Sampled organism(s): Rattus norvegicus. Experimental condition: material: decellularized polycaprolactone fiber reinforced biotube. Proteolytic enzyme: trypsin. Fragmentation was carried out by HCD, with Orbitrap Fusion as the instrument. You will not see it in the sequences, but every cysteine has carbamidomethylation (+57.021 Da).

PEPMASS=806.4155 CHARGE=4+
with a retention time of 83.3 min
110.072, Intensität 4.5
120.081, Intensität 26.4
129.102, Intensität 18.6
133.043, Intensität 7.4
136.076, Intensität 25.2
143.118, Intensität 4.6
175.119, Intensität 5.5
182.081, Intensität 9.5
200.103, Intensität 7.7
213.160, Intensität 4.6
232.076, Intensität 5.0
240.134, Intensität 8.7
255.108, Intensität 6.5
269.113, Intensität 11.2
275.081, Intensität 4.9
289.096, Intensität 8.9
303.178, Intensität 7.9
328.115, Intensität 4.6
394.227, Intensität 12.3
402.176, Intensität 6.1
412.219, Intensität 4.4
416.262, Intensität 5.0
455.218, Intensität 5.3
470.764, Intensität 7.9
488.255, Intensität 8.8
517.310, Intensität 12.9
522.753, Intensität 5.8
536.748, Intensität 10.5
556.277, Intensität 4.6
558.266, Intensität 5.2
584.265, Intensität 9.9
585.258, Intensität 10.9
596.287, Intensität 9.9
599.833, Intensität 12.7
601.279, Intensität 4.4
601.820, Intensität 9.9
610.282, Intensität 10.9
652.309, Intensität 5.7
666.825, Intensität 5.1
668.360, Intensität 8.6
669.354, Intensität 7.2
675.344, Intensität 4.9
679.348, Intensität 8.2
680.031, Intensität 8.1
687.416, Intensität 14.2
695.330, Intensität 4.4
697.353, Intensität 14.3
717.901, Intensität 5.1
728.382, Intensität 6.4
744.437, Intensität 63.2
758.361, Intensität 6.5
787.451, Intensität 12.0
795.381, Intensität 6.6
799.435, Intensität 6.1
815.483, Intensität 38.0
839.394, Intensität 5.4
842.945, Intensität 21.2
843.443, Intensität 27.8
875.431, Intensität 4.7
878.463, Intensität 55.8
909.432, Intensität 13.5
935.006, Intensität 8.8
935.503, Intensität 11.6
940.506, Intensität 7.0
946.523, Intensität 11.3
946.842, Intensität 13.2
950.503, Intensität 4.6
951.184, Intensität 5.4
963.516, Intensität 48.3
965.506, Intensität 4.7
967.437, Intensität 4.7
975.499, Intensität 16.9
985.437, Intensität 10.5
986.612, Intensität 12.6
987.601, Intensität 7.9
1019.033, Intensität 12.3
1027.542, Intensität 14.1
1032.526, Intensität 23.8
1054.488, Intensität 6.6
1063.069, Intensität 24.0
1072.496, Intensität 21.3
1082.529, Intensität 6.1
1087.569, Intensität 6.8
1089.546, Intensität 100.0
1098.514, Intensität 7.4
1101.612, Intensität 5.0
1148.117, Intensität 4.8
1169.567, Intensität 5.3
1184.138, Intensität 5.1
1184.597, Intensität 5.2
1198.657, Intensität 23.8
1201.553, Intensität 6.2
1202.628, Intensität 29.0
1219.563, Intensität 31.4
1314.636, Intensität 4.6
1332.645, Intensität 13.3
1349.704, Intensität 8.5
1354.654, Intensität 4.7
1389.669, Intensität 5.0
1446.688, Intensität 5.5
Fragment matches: [(878.463, "y16++"), (963.516, "y18++"), (843.443, "y15++ M+1"), (120.081, "F immonium"), (136.076, "Y immonium"), (1063.069, "y20++"), (1198.657, "y11+"), (842.945, "y15++"), (697.353, "b8+"), (1027.542, "y19++"), (599.833, "y11++"), (394.227, "y7++"), (1019.033, "y19-NH3++"), (787.451, "y7+"), (935.503, "y17++ M+1"), (985.437, "b11+"), (584.265, "b7+"), (289.096, "int(CAG)"), (935.006, "y17++"), (668.360, "y12++"), (679.348, "b8-H2O+"), (1098.514, "b12+"), (133.043, "C(cam) immonium"), (669.354, "a8+"), (799.435, "y14++"), (175.119, "y1+"), (1169.567, "b13+"), (717.901, "y13++"), (1101.612, "y10+"), (1148.117, "y22++"), (967.437, "b11-H2O+"), (1354.654, "b15+"), (556.277, "a7+"), (950.503, "y27+++"), (110.072, "H immonium"), (412.219, "int(PN(deam)AK)")]
Proposed peptide: GDSGGPLLCAGIAQGIASYVHPN(deam)AKPPAVFTR (confidence 95%)
Modifications: deamidation on N23; Molecular formula: C143H224N40O43S; Error: +1.2 ppm; Share of listed intensity explained: 39%; Bond coverage: 18 of 31; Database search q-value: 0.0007; Observed mass: 3221.633 Da